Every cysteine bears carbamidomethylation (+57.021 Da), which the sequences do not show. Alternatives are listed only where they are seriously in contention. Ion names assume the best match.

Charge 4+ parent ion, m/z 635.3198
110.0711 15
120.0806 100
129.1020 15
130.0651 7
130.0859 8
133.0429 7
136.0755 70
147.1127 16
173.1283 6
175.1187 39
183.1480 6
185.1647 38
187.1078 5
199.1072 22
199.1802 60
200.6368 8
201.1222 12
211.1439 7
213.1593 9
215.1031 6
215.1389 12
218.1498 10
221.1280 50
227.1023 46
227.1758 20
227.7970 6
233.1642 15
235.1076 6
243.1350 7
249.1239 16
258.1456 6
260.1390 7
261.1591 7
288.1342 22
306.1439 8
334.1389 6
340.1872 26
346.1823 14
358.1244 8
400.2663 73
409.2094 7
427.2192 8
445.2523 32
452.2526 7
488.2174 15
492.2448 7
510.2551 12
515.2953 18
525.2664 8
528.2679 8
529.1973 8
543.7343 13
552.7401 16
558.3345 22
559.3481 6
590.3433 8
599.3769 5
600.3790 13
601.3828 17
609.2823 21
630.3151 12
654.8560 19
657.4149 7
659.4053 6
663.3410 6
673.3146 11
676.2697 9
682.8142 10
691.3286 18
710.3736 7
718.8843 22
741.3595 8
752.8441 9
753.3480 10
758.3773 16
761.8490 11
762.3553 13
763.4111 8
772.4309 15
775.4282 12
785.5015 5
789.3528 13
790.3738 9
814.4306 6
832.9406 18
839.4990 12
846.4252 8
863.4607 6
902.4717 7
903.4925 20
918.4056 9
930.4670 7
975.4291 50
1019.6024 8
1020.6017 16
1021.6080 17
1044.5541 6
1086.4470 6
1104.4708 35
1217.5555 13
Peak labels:
mz,ion
175.12,y1
400.27,y3
200.64,y3++
515.30,y4
630.32,y5
758.38,y6
918.41,y7
975.43,y8
488.22,y8++
1104.47,y9
552.74,y9++
1217.56,y10
609.28,y10++
682.81,y11++
761.85,y13++
227.18,b2
543.73,y9-H2O++
752.84,y13-H2O++
199.18,a2
173.13,internal-IS-CO
183.15,internal-IP-CO
199.11,internal-PE-CO
201.12,internal-IS
211.14,internal-IP
215.14,internal-EI-CO
221.13,internal-TF-CO
227.10,internal-PE
233.16,internal-FL-CO
243.14,internal-EI
249.12,internal-TF
258.15,internal-VGT
261.16,internal-FL
288.13,internal-GTF-H2O
306.14,internal-GTF
340.19,internal-IPE
427.22,internal-PEIS
528.27,internal-PEIST
691.33,internal-PEISTY
120.08,immonium F
133.04,immonium C(cam)
136.08,immonium Y
753.35,y13-H2O++ isotope
762.36,y13++ isotope
What it could be:
- IIPEISTYVGTFLEGCQDDPKR (prob. 99%)
Modifications: only the fixed ones
Calculated monoisotopic mass: 2537.2472 Da
Precursor error: +1.1 ppm
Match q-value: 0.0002
Source protein: Myb-binding protein 1A (Mybbp1a, Q7TPV4)
Residues: 346-367
Organism: Mus musculus
Measured neutral mass: 2537.250 Da

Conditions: The sample derives from Mus musculus. For digestion, trypsin was used. For these measurements the instrument was Orbitrap Exploris 480 and fragmentation was done by HCD.